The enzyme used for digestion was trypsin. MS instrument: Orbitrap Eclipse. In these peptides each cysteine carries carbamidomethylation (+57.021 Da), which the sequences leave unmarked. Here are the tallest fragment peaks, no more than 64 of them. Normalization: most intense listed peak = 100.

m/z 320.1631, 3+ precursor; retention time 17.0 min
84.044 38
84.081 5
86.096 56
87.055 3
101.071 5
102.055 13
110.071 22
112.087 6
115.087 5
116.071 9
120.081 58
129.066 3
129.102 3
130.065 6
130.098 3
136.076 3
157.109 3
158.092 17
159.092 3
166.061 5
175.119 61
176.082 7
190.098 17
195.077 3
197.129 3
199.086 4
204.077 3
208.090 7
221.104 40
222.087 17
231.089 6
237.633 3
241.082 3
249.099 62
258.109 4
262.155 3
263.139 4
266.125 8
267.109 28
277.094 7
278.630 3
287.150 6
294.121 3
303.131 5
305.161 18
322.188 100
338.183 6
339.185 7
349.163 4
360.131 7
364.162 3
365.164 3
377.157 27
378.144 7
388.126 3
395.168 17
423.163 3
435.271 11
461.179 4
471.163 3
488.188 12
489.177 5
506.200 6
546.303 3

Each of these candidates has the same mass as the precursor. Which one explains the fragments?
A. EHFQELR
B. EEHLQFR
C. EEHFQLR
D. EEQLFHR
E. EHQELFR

Best fit: E
The b and y ions that match come to 2 for A, 2 for B, 1 for C, 1 for D and 5 for E.

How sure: secure, 99%
Marked peaks: 322.188 y2, 249.099 b2-H2O, 175.119 y1, 120.081 immonium F, 86.096 immonium L/I, 84.044 immonium E-H2O, 267.109 b2, 377.157 b3-H2O, 110.071 immonium H, 305.161 y2-NH3, 158.092 y1-NH3, 395.168 b3, 102.055 a1, 435.271 y3, 266.125 internal HQ, 378.144 b3-NH3, 506.200 b4-H2O, 112.087 immonium R-NH3, 101.071 immonium Q, 258.109 internal QE, 546.303 y4-H2O, 157.109 y1-H2O